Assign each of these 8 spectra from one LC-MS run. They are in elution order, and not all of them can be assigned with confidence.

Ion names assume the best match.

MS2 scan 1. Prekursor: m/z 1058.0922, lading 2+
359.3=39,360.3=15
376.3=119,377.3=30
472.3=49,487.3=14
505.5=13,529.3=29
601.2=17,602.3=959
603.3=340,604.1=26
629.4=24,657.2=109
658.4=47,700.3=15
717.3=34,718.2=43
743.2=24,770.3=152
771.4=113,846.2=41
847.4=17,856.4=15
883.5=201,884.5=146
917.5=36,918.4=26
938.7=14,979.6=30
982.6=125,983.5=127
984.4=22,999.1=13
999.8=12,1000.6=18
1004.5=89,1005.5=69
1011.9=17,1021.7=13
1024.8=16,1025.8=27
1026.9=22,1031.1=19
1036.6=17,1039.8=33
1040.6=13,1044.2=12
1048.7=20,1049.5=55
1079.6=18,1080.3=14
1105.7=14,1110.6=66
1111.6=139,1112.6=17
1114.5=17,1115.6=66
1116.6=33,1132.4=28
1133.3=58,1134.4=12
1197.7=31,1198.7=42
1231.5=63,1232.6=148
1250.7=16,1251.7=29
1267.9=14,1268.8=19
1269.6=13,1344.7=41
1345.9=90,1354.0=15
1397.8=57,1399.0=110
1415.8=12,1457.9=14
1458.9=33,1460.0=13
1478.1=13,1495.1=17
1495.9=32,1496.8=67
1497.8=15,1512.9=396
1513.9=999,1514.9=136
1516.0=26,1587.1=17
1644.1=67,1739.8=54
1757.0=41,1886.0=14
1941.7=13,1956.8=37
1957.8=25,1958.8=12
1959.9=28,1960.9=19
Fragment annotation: 376.3 -> y1, 602.3 -> y3, 717.3 -> y4, 846.2 -> y5, 917.5 -> y6, 1004.5 -> y7, 1132.4 -> y8, 1231.5 -> y9, 1344.7 -> y10, 472.3 -> b2, 529.3 -> b3, 657.2 -> b4, 770.3 -> b5, 883.5 -> b6, 982.6 -> b7, 1110.6 -> b8, 1197.7 -> b9, 1397.8 -> b11, 1512.9 -> b12, 1115.6 -> y8-NH3, 1251.7 -> b10-NH3, 1495.9 -> b12-NH3, 629.4 -> a4, 377.3 -> y1 13C, 603.3 -> y3 13C, 658.4 -> b4 13C, 847.4 -> y5 13C, 884.5 -> b6 13C, 918.4 -> y6 13C, 1005.5 -> y7 13C, 1116.6 -> y8-NH3 13C
Best hit: (tmt)-EIGQLIVQSAEDPEK(tmt) as its M+1 isotope
Confidence: 95%
Runners-up: -

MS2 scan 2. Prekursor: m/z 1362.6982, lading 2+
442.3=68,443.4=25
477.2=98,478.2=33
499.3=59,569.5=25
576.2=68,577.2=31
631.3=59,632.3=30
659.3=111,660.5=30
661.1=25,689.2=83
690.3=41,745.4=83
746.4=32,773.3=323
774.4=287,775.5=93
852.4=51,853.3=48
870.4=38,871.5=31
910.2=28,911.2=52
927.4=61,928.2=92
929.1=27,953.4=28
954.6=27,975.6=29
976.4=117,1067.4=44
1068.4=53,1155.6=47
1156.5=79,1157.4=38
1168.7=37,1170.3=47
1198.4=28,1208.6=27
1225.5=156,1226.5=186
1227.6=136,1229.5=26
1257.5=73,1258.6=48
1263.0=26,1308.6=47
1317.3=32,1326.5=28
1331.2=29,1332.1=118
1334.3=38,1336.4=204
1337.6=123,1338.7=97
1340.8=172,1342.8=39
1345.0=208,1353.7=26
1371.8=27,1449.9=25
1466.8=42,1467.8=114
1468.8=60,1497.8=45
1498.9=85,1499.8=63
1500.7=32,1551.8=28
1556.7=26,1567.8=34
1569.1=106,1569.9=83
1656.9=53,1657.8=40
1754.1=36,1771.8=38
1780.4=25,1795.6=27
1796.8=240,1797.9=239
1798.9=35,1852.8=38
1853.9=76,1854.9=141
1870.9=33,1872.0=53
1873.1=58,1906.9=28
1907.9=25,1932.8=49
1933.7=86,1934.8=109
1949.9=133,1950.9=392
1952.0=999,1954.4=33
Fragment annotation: 477.2 -> y5, 576.2 -> y6, 689.2 -> y7, 852.4 -> y8, 953.4 -> y9, 1067.4 -> y10, 1225.5 -> y12, 1466.8 -> y14, 1567.8 -> y15, 1852.8 -> y18, 1949.9 -> y19, 975.6 -> y19²⁺, 442.3 -> b2, 499.3 -> b3, 659.3 -> b4, 1156.5 -> b9, 1257.5 -> b10, 1498.9 -> b12, 1656.9 -> b14, 1872.0 -> b16, 1208.6 -> y12-NH3, 1853.9 -> b16-H2O, 1854.9 -> b16-NH3, 631.3 -> a4, 1229.5 -> a10, 443.4 -> b2 13C, 478.2 -> y5 13C, 577.2 -> y6 13C, 660.5 -> b4 13C, 690.3 -> y7 13C, 1157.4 -> b9 13C, 1258.6 -> b10 13C, 1499.8 -> b12 13C, 1657.8 -> b14 13C, 1873.1 -> b16 13C
Best hit: (tmt)-VLGC(cam)N(deam)PGPMTLQGTNTYLVGTGSR as its M+1 isotope
Confidence: 60%
Runners-up: (tmt)-VLGC(cam)NPGPMTLQGTNTYLVGTGSR as its M+2 isotope, probability 30%
The 1 Da shift has two readings: isotope or deamidation.

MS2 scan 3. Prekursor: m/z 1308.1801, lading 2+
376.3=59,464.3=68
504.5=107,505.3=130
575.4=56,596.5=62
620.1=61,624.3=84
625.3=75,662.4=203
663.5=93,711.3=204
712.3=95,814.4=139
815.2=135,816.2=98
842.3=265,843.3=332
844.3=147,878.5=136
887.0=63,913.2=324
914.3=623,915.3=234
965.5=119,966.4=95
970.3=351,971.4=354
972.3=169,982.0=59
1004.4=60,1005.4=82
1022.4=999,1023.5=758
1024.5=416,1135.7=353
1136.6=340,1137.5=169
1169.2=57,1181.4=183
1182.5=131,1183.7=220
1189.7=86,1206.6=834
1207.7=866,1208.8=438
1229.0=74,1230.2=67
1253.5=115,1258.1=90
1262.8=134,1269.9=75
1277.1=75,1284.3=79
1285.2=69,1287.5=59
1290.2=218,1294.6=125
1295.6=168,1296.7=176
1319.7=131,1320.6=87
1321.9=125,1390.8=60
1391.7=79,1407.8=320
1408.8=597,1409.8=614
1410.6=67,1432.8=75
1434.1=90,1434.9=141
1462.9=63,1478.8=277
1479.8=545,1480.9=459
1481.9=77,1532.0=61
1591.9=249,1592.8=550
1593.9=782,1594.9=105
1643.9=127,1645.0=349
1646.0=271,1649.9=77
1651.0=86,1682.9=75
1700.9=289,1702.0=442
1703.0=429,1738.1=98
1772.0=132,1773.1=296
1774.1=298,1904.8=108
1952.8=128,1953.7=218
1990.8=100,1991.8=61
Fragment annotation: 376.3 -> y1, 504.5 -> y2, 575.4 -> y3, 662.4 -> y4, 878.5 -> y6, 965.5 -> y7, 1022.4 -> y8, 1135.7 -> y9, 1206.6 -> y10, 1319.7 -> y11, 1432.8 -> y12, 1643.9 -> y14, 1700.9 -> y15, 1772.0 -> y16, 464.3 -> b2, 624.3 -> b3, 711.3 -> b4, 842.3 -> b5, 913.2 -> b6, 970.3 -> b7, 1181.4 -> b9, 1294.6 -> b10, 1407.8 -> b11, 1478.8 -> b12, 1591.9 -> b13, 1004.4 -> y8-H2O, 1005.4 -> y8-NH3, 1682.9 -> y15-H2O, 1390.8 -> b11-NH3, 596.5 -> a3, 814.4 -> a5, 663.5 -> y4 13C, 712.3 -> b4 13C, 1023.5 -> y8 13C, 1182.5 -> b9 13C, 1320.6 -> y11 13C
Best hit: (tmt)-SFC(cam)SMAGPNLIAIGSSESAQK(tmt) as its M+2 isotope
Confidence: 98%
Runners-up: -

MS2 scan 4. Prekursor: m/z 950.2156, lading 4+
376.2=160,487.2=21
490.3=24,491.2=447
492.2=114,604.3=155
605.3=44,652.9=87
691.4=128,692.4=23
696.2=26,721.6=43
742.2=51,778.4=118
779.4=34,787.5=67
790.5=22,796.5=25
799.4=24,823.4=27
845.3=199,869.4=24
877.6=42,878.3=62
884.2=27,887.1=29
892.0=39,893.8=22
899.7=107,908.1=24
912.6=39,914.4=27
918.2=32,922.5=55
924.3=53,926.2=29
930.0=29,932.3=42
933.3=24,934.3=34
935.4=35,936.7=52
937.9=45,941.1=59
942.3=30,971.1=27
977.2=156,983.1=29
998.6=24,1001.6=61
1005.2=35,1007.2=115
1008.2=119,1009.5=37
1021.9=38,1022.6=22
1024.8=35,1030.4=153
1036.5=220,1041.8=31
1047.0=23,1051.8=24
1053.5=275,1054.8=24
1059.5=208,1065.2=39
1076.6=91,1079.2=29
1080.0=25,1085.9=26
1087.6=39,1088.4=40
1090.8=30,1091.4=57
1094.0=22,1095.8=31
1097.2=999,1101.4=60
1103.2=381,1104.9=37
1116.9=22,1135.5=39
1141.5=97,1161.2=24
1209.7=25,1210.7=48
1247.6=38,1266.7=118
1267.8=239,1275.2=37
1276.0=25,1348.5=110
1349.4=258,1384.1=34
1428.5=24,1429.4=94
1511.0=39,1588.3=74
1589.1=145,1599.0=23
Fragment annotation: 376.2 -> y1, 491.2 -> y2, 604.3 -> y3, 691.4 -> y4, 778.4 -> y5, 1101.4 -> y7, 1103.2 -> y16²⁺, 487.2 -> b3, 799.4 -> b6, 652.9 -> b11²⁺, 1008.2 -> b17²⁺, 1076.6 -> b18²⁺, 1348.5 -> b23²⁺, 1266.7 -> y20-H2O²⁺, 492.2 -> y2 13C, 605.3 -> y3 13C, 692.4 -> y4 13C, 779.4 -> y5 13C
Best hit: (tmt)-SLGPNTC(cam)SSNGSSLYFIHGPNLYC(cam)YSSIDK(tmt) as its M+1 isotope
Confidence: 99%
Runners-up: -

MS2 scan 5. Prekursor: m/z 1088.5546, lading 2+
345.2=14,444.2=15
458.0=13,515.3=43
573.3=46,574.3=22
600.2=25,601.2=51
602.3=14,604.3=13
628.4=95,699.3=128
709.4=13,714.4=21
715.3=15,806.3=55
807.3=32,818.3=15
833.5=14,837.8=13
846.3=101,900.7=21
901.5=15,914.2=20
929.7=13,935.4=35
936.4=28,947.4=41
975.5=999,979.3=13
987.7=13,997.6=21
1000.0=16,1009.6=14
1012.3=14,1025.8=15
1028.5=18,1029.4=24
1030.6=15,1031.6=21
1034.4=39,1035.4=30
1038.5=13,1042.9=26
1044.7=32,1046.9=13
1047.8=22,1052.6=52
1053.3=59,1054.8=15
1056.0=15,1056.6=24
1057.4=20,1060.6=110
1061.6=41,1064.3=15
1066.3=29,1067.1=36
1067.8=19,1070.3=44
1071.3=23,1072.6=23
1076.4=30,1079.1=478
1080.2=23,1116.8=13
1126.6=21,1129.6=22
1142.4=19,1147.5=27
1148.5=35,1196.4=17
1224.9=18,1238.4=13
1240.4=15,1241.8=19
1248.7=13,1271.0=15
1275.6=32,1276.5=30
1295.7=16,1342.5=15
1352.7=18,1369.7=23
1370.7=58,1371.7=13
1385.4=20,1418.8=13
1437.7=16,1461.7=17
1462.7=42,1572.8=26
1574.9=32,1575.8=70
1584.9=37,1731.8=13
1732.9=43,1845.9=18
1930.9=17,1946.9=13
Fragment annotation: 601.2 -> y5, 714.4 -> y6, 1029.4 -> y8, 515.3 -> y8²⁺, 1370.7 -> y11, 1572.8 -> y13, 1732.9 -> y14, 806.3 -> b5, 935.4 -> b6, 1034.4 -> b7, 1147.5 -> b8, 1462.7 -> b10, 1575.8 -> b11, 1129.6 -> b8-H2O, 1079.1 -> prec-H2O²⁺, 602.3 -> y5 13C, 807.3 -> b5 13C, 1030.6 -> y8 13C, 1035.4 -> b7 13C, 1371.7 -> y11 13C
Best hit: (tmt)-TIC(cam)SDEVLQ(deam)WLPEEAR
Confidence: 85%
Runners-up: -

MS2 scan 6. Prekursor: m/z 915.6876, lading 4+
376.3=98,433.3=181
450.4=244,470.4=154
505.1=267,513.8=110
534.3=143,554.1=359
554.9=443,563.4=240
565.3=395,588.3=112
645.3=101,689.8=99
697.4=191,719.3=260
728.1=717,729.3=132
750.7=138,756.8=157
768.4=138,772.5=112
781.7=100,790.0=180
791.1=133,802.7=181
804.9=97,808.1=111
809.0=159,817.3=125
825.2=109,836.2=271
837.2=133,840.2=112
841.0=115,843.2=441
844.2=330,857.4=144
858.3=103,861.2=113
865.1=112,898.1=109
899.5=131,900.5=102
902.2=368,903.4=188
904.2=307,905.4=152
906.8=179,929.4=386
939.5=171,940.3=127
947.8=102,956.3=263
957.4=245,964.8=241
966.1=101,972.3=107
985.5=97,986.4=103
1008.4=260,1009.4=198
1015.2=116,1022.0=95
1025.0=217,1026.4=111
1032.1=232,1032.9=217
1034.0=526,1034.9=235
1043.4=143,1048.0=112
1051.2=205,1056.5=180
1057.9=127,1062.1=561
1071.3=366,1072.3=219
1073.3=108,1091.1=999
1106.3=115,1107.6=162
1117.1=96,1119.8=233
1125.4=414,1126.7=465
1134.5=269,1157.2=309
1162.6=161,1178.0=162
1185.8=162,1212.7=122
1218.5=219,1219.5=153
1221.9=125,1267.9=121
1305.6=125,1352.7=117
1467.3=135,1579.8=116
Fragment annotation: 565.3 -> y4, 728.1 -> y5, 843.2 -> y6, 956.3 -> y7, 1071.3 -> y8, 1218.5 -> y9, 1305.6 -> y10, 902.2 -> y15²⁺, 1267.9 -> y22²⁺, 588.3 -> b4, 719.3 -> b5, 1026.4 -> b8, 1125.4 -> b9, 929.4 -> b16²⁺, 1034.0 -> b18²⁺, 825.2 -> y6-H2O, 1008.4 -> b8-H2O, 1009.4 -> b8-H2O 13C, 1072.3 -> y8 13C, 1219.5 -> y9 13C
Best hit: (tmt)-SAAEMYGSVPEHPSPSPLLSSSFDLDYDFQR as its M+1 isotope
Confidence: 99%
Runners-up: -

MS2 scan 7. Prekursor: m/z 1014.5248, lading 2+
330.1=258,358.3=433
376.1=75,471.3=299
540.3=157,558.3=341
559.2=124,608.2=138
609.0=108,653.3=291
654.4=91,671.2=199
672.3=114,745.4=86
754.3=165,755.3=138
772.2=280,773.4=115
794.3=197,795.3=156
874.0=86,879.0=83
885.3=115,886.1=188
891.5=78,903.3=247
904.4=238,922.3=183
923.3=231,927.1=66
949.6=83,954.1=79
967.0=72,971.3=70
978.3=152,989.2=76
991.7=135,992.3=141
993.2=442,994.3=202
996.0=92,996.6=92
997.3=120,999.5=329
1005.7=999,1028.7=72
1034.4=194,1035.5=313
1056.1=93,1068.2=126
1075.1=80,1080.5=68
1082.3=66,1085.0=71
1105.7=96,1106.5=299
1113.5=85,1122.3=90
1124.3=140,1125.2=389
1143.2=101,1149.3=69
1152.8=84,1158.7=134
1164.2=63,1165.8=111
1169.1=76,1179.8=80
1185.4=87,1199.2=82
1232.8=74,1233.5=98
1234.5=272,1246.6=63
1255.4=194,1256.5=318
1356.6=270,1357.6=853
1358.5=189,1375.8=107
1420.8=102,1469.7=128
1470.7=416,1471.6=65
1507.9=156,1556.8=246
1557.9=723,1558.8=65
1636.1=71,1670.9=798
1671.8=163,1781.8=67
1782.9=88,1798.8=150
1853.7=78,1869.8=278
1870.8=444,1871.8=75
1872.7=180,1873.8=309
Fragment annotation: 608.2 -> y5, 794.3 -> y6, 922.3 -> y7, 993.2 -> y8, 1124.3 -> y9, 1255.4 -> y10, 1356.6 -> y11, 1469.7 -> y12, 1556.8 -> y13, 358.3 -> b1, 471.3 -> b2, 558.3 -> b3, 671.2 -> b4, 772.2 -> b5, 903.3 -> b6, 1034.4 -> b7, 1105.7 -> b8, 1233.5 -> b9, 1781.8 -> b13, 376.1 -> y3-NH3, 1106.5 -> y9-H2O, 540.3 -> b3-H2O, 653.3 -> b4-H2O, 754.3 -> b5-H2O, 885.3 -> b6-H2O, 330.1 -> a1, 559.2 -> b3 13C, 672.3 -> b4 13C, 773.4 -> b5 13C, 994.3 -> y8 13C, 1782.9 -> b13 13C
Best hit: (tmt)-QLSLTMMAQWSQFAR as its M+1 isotope
Confidence: 85%
Runners-up: (tmt)-QLSLTMMAQ(deam)WSQFAR, probability 15%
The 1 Da shift has two readings: isotope or deamidation.

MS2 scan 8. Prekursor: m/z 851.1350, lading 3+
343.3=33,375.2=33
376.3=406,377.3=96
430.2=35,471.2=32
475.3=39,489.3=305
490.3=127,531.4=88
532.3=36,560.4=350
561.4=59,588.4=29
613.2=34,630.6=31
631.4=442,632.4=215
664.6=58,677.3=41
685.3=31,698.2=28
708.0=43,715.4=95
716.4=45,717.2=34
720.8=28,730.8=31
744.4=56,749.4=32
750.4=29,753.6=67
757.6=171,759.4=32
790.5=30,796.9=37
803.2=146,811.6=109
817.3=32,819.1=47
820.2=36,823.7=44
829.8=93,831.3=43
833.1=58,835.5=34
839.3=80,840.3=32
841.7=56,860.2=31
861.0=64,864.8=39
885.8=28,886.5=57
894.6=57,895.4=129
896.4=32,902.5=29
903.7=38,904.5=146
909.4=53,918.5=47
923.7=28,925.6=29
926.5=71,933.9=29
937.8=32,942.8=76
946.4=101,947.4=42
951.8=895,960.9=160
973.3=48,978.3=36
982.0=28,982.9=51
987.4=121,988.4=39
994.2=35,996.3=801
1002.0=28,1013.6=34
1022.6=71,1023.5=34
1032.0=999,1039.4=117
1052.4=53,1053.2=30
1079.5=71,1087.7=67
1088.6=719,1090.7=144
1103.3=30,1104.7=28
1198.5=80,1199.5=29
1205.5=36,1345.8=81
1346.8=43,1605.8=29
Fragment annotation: 376.3 -> y1, 489.3 -> y2, 560.4 -> y3, 631.4 -> y4, 744.4 -> y5, 946.4 -> y7, 918.5 -> y15²⁺, 1104.7 -> y19²⁺, 343.3 -> b1, 430.2 -> b2, 531.4 -> b3, 715.4 -> b5, 925.6 -> b7, 1198.5 -> b10, 1345.8 -> b11, 803.2 -> b13²⁺, 960.9 -> b16²⁺, 996.3 -> b17²⁺, 1032.0 -> b18²⁺, 951.8 -> b16-H2O²⁺, 895.4 -> b15-H2O²⁺ or b15-NH3²⁺, 987.4 -> b17-H2O²⁺ or b17-NH3²⁺, 377.3 -> y1 13C, 490.3 -> y2 13C, 532.3 -> b3 13C, 561.4 -> y3 13C, 632.4 -> y4 13C, 716.4 -> b5 13C, 947.4 -> y7 13C, 1199.5 -> b10 13C, 1346.8 -> b11 13C
Best hit: (tmt)-LSTPSPLDGTFC(cam)VDSIAALK(tmt) as its M+1 isotope
Confidence: 99%
Runners-up: -

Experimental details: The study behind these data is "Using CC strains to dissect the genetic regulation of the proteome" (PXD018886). Sample species: Mus musculus. The protein sample was treated with trypsin for digestion. Fragmentation was carried out by CID, with Orbitrap Fusion Lumos as the instrument. MS2 resolution: low (0.5 m/z tolerance).